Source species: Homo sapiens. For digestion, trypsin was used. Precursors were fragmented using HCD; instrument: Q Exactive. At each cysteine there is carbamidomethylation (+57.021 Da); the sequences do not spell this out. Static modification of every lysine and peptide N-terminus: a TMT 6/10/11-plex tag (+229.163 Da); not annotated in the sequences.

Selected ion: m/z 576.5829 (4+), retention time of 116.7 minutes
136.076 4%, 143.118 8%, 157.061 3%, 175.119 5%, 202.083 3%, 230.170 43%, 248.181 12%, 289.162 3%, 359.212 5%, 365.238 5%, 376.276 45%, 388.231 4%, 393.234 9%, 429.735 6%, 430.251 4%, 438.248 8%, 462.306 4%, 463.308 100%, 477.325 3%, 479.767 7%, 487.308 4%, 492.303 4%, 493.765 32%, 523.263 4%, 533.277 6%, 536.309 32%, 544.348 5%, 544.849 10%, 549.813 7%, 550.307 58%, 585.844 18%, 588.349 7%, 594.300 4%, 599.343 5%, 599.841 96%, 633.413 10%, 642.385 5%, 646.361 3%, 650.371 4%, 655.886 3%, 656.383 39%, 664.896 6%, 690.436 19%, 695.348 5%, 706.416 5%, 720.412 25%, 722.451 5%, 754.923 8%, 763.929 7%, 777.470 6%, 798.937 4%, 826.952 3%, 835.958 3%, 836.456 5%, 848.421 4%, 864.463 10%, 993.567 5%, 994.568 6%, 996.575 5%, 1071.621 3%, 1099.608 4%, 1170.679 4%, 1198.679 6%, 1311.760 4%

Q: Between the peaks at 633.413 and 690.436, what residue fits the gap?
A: The difference is 57.023, which corresponds to glycine (G), residue mass 57.021.

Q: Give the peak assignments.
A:
463.308 y2
599.841 b9(2+)
550.307 b8(2+)
376.276 y1
230.170 intact tag
656.383 b10(2+)
493.765 b7(2+)
720.412 b11(2+)
690.436 y5
864.463 b15(2+)
633.413 y4
754.923 b12-18(2+)
763.929 b12(2+)
429.735 b6(2+)
777.470 y6
1198.679 b9
836.456 b14(2+) iso1
1099.608 b8
1170.679 a9
798.937 b13-17(2+)
1311.760 b10
835.958 b14(2+)
826.952 b14-18(2+)
202.083 int. SGG

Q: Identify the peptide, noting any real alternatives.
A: GTGREQQIVIQSSGGLSK [confident, 99%]